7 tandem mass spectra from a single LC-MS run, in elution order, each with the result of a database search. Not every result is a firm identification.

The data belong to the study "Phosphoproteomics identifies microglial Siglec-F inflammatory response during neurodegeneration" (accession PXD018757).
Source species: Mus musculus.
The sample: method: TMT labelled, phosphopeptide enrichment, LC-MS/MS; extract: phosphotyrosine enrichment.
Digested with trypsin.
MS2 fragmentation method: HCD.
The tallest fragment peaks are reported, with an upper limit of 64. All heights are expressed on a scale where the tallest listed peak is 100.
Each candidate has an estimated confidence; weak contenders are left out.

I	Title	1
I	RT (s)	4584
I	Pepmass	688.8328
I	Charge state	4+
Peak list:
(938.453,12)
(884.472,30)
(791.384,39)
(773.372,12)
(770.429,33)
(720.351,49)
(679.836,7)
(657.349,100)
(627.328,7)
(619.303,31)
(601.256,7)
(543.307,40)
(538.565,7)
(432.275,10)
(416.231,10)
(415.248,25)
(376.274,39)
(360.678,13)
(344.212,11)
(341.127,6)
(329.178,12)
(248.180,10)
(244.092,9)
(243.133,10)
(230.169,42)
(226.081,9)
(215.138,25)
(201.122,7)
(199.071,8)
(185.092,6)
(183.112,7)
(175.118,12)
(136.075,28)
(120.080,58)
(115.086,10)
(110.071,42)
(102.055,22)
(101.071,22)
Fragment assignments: imm(Q) at 101.071 | imm(F) at 120.080 | imm(Y) at 136.075 | int PS at 185.092 | tag ion at 230.169 | b1 at 344.212 | y3++ at 360.678 | y1 at 376.274 | b2 at 415.248 | b3 at 543.307 | int PSSSQN at 601.256 | y2 at 619.303 | b4 at 657.349 | y3 at 720.351 | b5 at 770.429 | y4-H2O at 773.372 | y4 at 791.384 | b6 at 884.472 | y5 at 938.453
Peptide: (tmt)-NAQNINPSSSQNSQNFATY(ph)K(tmt) selected as M+1
Match probability: 95%
Alternative assignments: none found

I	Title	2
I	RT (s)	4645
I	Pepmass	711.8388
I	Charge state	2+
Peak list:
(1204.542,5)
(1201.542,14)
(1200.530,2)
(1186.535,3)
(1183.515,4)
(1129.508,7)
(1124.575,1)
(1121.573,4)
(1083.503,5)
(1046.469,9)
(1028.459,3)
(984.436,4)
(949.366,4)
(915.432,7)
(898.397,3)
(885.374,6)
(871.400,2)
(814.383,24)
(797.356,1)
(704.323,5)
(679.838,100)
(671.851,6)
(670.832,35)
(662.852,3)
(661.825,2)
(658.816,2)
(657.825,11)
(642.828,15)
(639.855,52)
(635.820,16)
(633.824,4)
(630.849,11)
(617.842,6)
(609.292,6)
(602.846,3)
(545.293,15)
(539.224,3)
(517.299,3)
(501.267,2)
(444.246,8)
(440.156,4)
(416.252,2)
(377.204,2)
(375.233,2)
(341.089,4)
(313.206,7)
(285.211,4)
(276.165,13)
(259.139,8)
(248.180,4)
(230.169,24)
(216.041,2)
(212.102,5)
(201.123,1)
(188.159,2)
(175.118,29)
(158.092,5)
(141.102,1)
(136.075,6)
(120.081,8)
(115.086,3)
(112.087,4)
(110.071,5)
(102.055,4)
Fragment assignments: imm(R-NH3) at 112.087 | imm(Y) at 136.075 | y1-NH3 at 158.092 | y1 at 175.118 | imm(Y(ph)) at 216.041 | tag ion at 230.169 | y2-NH3 at 259.139 | y2 at 276.165 | y3 at 375.233 | b1 at 377.204 | int PY(ph)V at 440.156 | b2-CH4SO at 444.246 | int PY(ph)VV at 539.224 | b3-CH4SO at 545.293 | b3 at 609.292 | p-H3PO4++ at 662.852 | p-CH4SO++ at 679.838 | y6-NH3 at 797.356 | y6 at 814.383 | b5-CH4SO at 885.374 | y7-NH3 at 898.397 | y7 at 915.432 | b5 at 949.366 | b6-CH4SO at 984.436 | y8-H2O at 1028.459 | y8 at 1046.469 | b7-CH4SO at 1083.503 | b7-H2O at 1129.508
Peptide: (tmt)-M(ox)MTPY(ph)VVTR
Match probability: 99%
Alternative assignments: none found

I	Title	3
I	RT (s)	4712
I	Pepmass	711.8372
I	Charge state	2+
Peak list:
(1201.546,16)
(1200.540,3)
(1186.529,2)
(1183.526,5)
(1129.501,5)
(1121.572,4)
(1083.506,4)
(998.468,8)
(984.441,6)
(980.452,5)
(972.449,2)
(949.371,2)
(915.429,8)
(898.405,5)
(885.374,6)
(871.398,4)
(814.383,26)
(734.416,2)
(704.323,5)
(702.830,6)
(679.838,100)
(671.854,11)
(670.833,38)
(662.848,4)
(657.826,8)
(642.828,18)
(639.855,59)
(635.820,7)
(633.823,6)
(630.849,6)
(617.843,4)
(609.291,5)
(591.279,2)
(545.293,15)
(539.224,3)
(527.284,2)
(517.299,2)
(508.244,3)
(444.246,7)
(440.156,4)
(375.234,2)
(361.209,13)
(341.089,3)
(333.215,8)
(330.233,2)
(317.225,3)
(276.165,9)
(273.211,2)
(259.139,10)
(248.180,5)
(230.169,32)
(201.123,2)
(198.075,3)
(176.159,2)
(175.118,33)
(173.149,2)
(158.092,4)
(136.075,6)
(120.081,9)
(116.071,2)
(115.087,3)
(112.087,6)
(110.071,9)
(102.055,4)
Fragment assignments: imm(R-NH3) at 112.087 | imm(Y) at 136.075 | y1-NH3 at 158.092 | y1 at 175.118 | tag ion at 230.169 | y2-NH3 at 259.139 | y2 at 276.165 | a1 at 333.215 | b1 at 361.209 | y3 at 375.234 | int PY(ph)V at 440.156 | b2-CH4SO at 444.246 | b2 at 508.244 | int PY(ph)VV at 539.224 | b3-CH4SO at 545.293 | b3-H2O at 591.279 | b3 at 609.291 | p-H3PO4++ at 662.848 | p-CH4SO++ at 679.838 | p-H2O++ at 702.830 | y6 at 814.383 | b5-CH4SO at 885.374 | y7-NH3 at 898.405 | y7 at 915.429 | b5 at 949.371 | b6-CH4SO at 984.441 | y8-CH4SO at 998.468 | b7-CH4SO at 1083.506 | b7-H2O at 1129.501
Peptide: (tmt)-MM(ox)TPY(ph)VVTR
Match probability: 98%
Alternative assignments: none found

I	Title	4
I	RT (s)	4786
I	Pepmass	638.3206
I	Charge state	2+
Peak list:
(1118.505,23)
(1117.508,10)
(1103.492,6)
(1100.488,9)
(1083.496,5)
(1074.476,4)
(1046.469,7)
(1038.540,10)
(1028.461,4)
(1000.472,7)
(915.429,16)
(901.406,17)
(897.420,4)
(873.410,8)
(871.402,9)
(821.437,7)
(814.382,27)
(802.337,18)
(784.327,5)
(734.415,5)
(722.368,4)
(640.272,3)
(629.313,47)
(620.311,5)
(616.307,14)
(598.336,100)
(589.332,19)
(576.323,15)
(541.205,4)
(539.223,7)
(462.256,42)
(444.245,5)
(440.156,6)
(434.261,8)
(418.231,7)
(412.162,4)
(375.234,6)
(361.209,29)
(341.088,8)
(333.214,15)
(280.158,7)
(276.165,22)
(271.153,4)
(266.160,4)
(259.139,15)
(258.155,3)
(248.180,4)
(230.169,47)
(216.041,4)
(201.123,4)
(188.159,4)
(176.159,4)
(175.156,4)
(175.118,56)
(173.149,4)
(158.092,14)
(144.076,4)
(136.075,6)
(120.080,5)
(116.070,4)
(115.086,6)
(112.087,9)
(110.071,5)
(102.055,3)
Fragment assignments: imm(R-NH3) at 112.087 | imm(Y) at 136.075 | y1-NH3 at 158.092 | y1 at 175.118 | int VT at 201.123 | imm(Y(ph)) at 216.041 | tag ion at 230.169 | y2-H2O at 258.155 | y2-NH3 at 259.139 | y2 at 276.165 | a1 at 333.214 | int PY(ph) at 341.088 | b1 at 361.209 | y3 at 375.234 | a2 at 434.261 | int PY(ph)V at 440.156 | b2-H2O at 444.245 | b2 at 462.256 | int PY(ph)VV at 539.223 | int TPY(ph)V at 541.205 | p-H3PO4++ at 589.332 | p-H2O++ at 629.313 | int PY(ph)VVT at 640.272 | b4-H2O at 784.327 | b4 at 802.337 | y6 at 814.382 | a5 at 873.410 | y7-H2O at 897.420 | b5 at 901.406 | y7 at 915.429 | b6 at 1000.472
Peptide: (tmt)-MTPY(ph)VVTR
Match probability: 99%
Alternative assignments: none found

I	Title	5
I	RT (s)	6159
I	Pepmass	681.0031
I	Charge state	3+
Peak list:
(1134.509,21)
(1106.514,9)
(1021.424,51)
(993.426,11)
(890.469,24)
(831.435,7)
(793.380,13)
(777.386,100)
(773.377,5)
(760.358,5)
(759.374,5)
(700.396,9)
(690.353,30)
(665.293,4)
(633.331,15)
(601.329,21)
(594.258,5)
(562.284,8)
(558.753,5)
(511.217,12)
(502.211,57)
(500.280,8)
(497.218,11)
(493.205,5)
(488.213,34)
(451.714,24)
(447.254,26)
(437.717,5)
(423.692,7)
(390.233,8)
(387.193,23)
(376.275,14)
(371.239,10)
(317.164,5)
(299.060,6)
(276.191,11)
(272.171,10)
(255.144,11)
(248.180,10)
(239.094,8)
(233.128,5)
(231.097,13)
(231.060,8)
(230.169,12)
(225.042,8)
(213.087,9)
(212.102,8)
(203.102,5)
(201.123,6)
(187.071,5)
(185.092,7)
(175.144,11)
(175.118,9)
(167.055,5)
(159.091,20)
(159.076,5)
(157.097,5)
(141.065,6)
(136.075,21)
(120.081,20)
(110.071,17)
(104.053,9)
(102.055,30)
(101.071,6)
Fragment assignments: no assignments
Peptide: unknown

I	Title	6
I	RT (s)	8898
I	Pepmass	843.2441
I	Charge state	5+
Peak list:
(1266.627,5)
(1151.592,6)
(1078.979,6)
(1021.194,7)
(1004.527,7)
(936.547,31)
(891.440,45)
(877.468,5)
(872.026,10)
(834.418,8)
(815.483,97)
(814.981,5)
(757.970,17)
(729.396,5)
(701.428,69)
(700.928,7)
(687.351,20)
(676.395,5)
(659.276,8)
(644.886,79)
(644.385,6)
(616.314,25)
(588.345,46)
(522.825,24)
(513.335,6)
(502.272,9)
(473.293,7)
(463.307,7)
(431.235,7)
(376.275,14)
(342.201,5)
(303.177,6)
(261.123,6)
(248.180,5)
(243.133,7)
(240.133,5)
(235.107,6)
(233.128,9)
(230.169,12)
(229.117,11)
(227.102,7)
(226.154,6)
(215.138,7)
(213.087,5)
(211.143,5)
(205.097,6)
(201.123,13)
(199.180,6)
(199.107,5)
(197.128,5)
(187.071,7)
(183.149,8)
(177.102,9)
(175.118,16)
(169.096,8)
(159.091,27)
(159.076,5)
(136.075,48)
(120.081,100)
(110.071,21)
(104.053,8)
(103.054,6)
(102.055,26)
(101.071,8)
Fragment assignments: imm(Q) at 101.071 | imm(E) at 102.055 | imm(M) at 104.053 | imm(H) at 110.071 | imm(F) at 120.081 | imm(Y) at 136.075 | y1 at 175.118 | int GF-CO at 177.102 | int ID-CO at 201.123 | int GF at 205.097 | int IE-CO at 215.138 | int ID at 229.117 | tag ion at 230.169 | int AY at 235.107 | int IE at 243.133 | y2 at 303.177 | int LID at 342.201 | y3 at 431.235 | b4++ at 473.293 | y4 at 502.272 | b5++ at 522.825 | b6++ at 588.345 | y5 at 616.314 | b7++ at 644.886 | y6 at 687.351 | b8++ at 701.428 | b9++ at 757.970 | b10++ at 815.483 | y7 at 834.418 | b11++ at 872.026 | y8 at 891.440 | b12++ at 936.547 | y9 at 1004.527 | y10 at 1151.592 | y11 at 1266.627
Peptide: (tmt)-TK(tmt)EQVMLLIDIELAYMNTNHEDFIGFANAQQR selected as M+1
Match probability: 60%
Alternative assignments: (tmt)-TK(tmt)EQVMLLIDIELAYMNTN(deam)HEDFIGFANAQQR (prob. 15%); (tmt)-TK(tmt)EQVMLLIDIELAYMN(deam)TNHEDFIGFANAQQR (prob. 10%)

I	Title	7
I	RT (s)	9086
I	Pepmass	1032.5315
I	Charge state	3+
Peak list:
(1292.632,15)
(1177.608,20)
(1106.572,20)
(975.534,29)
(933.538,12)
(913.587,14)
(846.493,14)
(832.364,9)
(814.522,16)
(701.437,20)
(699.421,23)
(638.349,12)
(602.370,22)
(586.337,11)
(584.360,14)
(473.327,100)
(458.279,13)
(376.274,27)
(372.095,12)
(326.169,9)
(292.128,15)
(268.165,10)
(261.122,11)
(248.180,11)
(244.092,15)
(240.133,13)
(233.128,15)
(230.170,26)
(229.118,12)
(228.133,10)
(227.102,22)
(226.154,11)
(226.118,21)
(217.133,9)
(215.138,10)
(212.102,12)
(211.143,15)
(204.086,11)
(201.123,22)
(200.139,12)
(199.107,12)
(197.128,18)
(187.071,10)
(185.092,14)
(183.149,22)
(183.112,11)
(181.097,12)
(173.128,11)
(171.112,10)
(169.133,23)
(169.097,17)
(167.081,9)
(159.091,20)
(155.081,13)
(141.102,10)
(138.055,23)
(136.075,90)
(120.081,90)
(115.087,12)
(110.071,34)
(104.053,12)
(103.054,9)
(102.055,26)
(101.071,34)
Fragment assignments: imm(Q) at 101.071 | imm(E) at 102.055 | imm(M) at 104.053 | imm(F) at 120.081 | imm(Y) at 136.075 | int AD at 187.071 | int EP-CO at 199.107 | int QV-CO at 200.139 | int VE-CO at 201.123 | int EP at 227.102 | int QV at 228.133 | int VE at 229.118 | tag ion at 230.170 | int DQ at 244.092 | int QY at 292.128 | int VEP at 326.169 | int QY(ph) at 372.095 | y1 at 376.274 | b2 at 458.279 | y2 at 473.327 | y3-H2O at 584.360 | b3 at 586.337 | y3 at 602.370 | b4 at 699.421 | y4 at 701.437 | y5 at 814.522 | b5 at 846.493 | y6 at 913.587 | b6 at 975.534 | b7 at 1106.572 | b8 at 1177.608 | b9 at 1292.632
Peptide: (tmt)-LDQLFEMADQY(ph)QYQVVLVEPK(tmt) selected as M+1
Match probability: 80%
Alternative assignments: (tmt)-LDQLFEMADQYQY(ph)QVVLVEPK(tmt) selected as M+1 (prob. 10%)